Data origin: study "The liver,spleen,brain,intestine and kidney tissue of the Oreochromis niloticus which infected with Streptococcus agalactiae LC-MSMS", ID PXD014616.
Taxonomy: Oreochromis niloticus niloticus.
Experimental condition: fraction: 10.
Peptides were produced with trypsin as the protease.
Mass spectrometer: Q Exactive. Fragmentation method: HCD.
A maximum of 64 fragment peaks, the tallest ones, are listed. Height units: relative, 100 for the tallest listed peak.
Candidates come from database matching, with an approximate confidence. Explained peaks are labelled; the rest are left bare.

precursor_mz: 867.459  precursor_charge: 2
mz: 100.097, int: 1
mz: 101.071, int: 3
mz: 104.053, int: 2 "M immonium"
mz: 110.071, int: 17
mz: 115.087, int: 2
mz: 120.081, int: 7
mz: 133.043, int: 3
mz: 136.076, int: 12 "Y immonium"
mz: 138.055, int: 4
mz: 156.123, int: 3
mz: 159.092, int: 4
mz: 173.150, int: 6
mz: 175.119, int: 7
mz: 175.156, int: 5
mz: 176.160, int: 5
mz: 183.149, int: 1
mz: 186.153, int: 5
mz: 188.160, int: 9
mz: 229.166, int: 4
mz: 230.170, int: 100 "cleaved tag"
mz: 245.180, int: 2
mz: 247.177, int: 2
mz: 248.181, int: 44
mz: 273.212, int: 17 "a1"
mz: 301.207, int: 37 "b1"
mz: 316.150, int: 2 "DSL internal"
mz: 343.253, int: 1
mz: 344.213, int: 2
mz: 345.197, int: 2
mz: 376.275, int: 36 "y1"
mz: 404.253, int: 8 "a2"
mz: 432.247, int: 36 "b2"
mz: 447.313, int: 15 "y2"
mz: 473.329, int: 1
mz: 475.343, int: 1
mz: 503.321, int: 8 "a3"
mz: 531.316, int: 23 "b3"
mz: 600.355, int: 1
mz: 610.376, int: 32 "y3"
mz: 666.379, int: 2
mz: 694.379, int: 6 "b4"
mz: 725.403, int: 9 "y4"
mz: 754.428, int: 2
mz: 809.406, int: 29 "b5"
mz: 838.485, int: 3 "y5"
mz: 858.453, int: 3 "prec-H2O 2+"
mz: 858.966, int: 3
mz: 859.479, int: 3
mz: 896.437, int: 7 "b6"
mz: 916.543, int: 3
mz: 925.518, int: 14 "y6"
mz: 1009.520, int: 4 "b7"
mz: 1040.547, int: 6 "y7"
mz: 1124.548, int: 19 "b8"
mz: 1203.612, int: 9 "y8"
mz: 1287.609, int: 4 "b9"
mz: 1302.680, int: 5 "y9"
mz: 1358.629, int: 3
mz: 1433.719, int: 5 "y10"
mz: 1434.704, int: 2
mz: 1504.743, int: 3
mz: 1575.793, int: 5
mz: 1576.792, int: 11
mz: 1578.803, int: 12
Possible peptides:
1. (+229.16)-AMVYDSLDYAK(+229.16): high
Formula: C73[13C]8H126N14[15N]2O23S | Matched intensity: 70% | Cleavages seen: 10 of 10 | From protein: 40S ribosomal protein S24 (RPS24, A0A669EQP2) | Protein positions: 73-83 | Species: Oreochromis niloticus | Cleavage: one end was not made by the enzyme